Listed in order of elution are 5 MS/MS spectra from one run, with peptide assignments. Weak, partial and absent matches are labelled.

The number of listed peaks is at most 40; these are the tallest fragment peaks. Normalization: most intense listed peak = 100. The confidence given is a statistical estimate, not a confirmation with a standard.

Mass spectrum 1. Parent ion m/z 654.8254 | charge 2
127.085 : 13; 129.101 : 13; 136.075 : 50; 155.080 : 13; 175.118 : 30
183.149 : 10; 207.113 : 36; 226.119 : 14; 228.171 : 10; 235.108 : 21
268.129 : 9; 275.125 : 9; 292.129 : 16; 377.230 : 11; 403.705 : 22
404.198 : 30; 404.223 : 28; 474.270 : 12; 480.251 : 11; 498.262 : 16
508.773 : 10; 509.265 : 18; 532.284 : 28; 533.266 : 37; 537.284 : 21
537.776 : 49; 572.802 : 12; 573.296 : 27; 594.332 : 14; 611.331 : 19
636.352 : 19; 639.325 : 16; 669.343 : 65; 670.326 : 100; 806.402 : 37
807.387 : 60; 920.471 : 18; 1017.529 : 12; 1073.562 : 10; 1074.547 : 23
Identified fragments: y1 175.118, y3 404.223, y4 533.266, y5 670.326, y6 807.387, y6 2+ 404.198, y7 920.471, y8 1017.529, y8 2+ 509.265, y9 1074.547, y9 2+ 537.776, y10 2+ 573.296, b2 235.108, b3 292.129, b6 639.325, a2 207.113, a6 611.331, internal GP-CO 127.085, internal GP 155.080, internal AGP 226.119, internal HH 275.125, imm(Y) 136.075
Best candidate: YAGPLHHQ(deam)TQR, probable; or YAGPLHHQTQ(deam)R, unlikely
Precursor error: -0.6 ppm
Share of listed intensity explained: 66%
Protein: ELAV-like protein 3 (ELAVL3, Q14576)
Protein positions: 226-236

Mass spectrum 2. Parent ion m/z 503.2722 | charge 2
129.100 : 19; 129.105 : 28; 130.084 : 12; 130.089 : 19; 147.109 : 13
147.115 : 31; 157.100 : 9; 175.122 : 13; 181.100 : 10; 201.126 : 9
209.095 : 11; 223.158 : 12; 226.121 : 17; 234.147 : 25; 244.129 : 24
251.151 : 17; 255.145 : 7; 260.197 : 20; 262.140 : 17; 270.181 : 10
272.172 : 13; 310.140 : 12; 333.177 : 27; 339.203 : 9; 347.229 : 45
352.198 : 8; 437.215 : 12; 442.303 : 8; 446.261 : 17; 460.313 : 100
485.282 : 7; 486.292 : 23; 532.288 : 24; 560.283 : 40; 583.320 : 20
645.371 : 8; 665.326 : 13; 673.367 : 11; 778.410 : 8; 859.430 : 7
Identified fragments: y1 147.115, y2 262.140, y3 333.177, y4 446.261, y5 583.320, b2 209.095, b3 310.140, b5 560.283, b6 673.367, b8 859.430, y1-NH3 130.089, y2-H2O 244.129, a2 181.100, a5 532.288, a6 645.371, internal TLH 352.198, internal HIAD 437.215
Best candidate: (pyro)-QPTLHIADK, confident
Precursor error: +0.7 ppm
Share of listed intensity explained: 41%
Protein: Vezatin (VEZT, Q9HBM0)
Protein positions: 526-534

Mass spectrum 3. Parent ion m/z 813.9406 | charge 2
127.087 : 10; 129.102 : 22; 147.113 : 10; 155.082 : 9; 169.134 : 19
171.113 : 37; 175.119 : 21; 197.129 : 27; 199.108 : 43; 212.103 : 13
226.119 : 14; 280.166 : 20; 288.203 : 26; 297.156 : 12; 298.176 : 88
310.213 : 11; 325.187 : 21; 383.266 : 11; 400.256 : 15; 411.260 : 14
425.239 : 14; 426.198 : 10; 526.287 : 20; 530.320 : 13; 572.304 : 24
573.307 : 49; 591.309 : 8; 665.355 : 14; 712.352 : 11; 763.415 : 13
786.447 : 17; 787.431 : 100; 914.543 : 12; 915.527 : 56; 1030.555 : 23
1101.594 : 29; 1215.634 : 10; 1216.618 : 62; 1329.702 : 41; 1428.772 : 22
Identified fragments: y1 175.119, y2 288.203, y5 591.309, y7 787.431, y8 915.527, y9 1030.555, y10 1101.594, y11 1216.618, y12 1329.702, y12 2+ 665.355, y13 1428.772, y14 2+ 763.415, b2 199.108, b3 298.176, b4 411.260, b5 526.287, b7 712.352, b3-H2O 280.166, a2 171.113, a4 383.266, internal PV-CO 169.134, internal PV 197.129, internal PVI 310.213, internal PVID 425.239
Best candidate: TPVIDADKPVSSQ(deam)LR, confident
Precursor error: +2.6 ppm
Share of listed intensity explained: 74%
Protein: Cytoplasmic dynein 1 heavy chain 1 (DYNC1H1, Q14204)
Protein positions: 122-136

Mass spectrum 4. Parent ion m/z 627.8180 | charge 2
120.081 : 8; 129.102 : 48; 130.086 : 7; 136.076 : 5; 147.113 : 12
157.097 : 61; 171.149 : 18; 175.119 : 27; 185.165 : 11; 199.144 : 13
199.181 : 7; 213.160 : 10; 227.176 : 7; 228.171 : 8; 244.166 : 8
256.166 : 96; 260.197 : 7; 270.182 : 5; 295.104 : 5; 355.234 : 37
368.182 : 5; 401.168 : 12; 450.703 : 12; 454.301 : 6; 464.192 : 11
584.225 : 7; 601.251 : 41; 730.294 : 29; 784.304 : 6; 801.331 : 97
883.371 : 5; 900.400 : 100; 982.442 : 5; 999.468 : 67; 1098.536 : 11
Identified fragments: y1 175.119, y3 464.192, y4 601.251, y5 730.294, y6 801.331, y6 2+ 401.168, y7 900.400, y7 2+ 450.703, y8 999.468, y9 1098.536, b1 157.097, b2 256.166, b3 355.234, b4 454.301, y4-NH3 584.225, y6-NH3 784.304, y7-NH3 883.371, y8-NH3 982.442, a1 129.102, a2 228.171, internal VV-CO 171.149, internal VV 199.144, internal VVA 270.182
Best candidate: (carb)-LVVVAEHC(cam)ER, confident
Precursor error: +2.2 ppm
Share of listed intensity explained: 89%
Protein: TBC domain-containing protein kinase-like protein (TBCK, Q8TEA7)
Protein positions: 67-76

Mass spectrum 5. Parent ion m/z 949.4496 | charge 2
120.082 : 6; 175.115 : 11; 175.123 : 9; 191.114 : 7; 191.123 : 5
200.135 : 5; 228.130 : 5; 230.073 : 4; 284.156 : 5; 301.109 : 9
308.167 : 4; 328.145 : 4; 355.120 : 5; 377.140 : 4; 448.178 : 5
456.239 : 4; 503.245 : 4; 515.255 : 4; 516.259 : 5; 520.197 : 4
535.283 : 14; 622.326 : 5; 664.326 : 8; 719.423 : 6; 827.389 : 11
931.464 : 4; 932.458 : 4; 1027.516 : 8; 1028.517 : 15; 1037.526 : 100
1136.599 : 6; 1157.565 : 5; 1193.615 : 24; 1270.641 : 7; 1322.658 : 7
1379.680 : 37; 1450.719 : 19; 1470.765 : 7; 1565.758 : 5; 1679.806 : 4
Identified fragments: y5 535.283, y6 664.326, y7 827.389, y9 1037.526, y10 1136.599, y11 1193.615, y12 1322.658, y13 1379.680, y14 1450.719, b4 448.178, imm(F) 120.082
Best candidate: AFNN(deam)AGEGVPLYESATTR, likely; or AFN(deam)NAGEGVPLYESATTR, unlikely
Protein: Netrin receptor DCC (DCC, P43146)
Protein positions: 798-815

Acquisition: The sample is from Homo sapiens. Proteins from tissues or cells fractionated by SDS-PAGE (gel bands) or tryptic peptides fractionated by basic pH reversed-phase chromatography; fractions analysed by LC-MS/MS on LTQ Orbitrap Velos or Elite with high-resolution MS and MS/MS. Sample conditions: clinical group: histologically normal; time: fetal; material: brain; extract: basic reversed-phase peptide fractionation; method: basic reversed-phase fractionation, LTQ Orbitrap Elite; fraction: 14. Digestion was done with trypsin. MS/MS fragmentation: HCD.